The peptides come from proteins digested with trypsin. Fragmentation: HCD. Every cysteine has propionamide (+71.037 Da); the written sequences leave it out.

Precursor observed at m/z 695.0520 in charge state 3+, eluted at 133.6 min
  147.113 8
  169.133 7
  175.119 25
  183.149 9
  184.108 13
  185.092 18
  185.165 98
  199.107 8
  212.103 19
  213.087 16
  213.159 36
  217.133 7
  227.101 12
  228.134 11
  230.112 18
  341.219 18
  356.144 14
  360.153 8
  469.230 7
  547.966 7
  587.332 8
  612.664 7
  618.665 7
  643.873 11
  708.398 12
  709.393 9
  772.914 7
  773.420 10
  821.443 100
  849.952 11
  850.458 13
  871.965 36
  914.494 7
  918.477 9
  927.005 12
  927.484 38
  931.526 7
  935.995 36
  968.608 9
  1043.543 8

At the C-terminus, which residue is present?
R (arginine).

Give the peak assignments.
[(175.119, "y1 +R"), (931.526, "y8"), (587.332, "y10++ +LE"), (643.873, "y11++ +L"), (708.398, "y12++ +E"), (772.914, "y13++ +E"), (821.443, "y14++ +P"), (871.965, "y15++ +T"), (935.995, "y16++ +Q"), (213.159, "b2 +LV"), (341.219, "b3 +Q"), (914.494, "y8-NH3"), (1043.543, "y9-NH3"), (927.484, "y16-NH3++"), (185.165, "a2"), (199.107, "int TP"), (212.103, "int QT-H2O"), (227.101, "int PE"), (228.134, "int VQ"), (230.112, "int QT"), (356.144, "int PEE"), (469.230, "int PEEL"), (773.420, "y13++ iso1")]

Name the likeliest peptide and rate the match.
LVQTPEELLEETVASLRR
ID confidence: confident, 99%